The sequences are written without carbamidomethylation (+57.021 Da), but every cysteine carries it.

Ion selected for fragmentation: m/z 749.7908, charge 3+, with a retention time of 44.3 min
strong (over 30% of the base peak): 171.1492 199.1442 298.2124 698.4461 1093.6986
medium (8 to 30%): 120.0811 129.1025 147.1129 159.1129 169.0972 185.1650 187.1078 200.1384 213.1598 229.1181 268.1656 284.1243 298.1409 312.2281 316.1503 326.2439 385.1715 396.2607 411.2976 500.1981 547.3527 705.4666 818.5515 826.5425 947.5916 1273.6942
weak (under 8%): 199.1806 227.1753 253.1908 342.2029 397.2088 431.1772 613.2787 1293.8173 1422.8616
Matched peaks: y1 147.1129; y6 698.4461; y7 826.5425; y10 1093.6986; y10 2+ 547.3527; y12 1293.8173; y13 1422.8616; b2 199.1442; b3 298.2124; b4 411.2976; y1-H2O 129.1025; a2 171.1492; int. SV-CO 159.1129; int. PA 169.0972; int. VL-CO 185.1650; int. SV 187.1078; int. LL-CO 199.1806; int. VL 213.1598; int. LL 227.1753; int. LD 229.1181; int. PAV 268.1656; int. LDS-H2O 298.1409; int. VVL 312.2281; int. LDS 316.1503; int. VLL 326.2439; int. LLD 342.2029; int. PAVK 396.2607; int. DSVE 431.1772
Peptide call: VVVLLDSVESIPAVKPVLLEK (90%)
Modified residues: none
Molecular formula: C105H183N23O30
Calculated monoisotopic mass: 2246.3501 Da
Mass error: +0.2 ppm
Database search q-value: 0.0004
Source protein: ABC transporter permease (A1356_02550, A0AA91DA04)
Position in protein: 222-242
Stretches of unproven order: L5-V8, S10-I11, P12-V14, P16-E20

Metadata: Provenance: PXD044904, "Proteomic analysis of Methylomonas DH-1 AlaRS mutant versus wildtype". In terms of species, the sample is from Methylomonas sp. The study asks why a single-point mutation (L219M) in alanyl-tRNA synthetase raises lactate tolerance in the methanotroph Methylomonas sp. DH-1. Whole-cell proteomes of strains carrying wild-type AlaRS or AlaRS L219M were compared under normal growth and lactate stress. Cell lysate proteins (100 µg) in TEAB reduced with DTT, alkylated with IAA, trypsin-digested, desalted on Oasis HLB; nanoLC on PepMap C18 50 cm, 130 min gradient; Q Exactive Plus positive mode, data-dependent top 12. Conditions of this sample: strain: DH-1; material: cells; medium: nitrate mineral salts medium with 20% methane. Peptides were produced with trypsin as the protease. Mass spectrometer Q Exactive Plus, fragmentation HCD.